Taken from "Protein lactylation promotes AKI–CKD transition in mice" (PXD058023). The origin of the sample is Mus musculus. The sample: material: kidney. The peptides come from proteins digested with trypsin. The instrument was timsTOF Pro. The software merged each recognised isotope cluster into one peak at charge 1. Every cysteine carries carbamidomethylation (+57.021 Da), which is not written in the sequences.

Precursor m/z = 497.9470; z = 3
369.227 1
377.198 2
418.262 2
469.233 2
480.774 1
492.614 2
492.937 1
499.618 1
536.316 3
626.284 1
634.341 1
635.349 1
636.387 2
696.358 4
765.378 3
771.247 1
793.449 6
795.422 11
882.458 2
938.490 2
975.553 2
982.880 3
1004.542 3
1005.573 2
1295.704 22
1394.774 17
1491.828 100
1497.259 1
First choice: no reliable match
Neutral mass: 1490.819 Da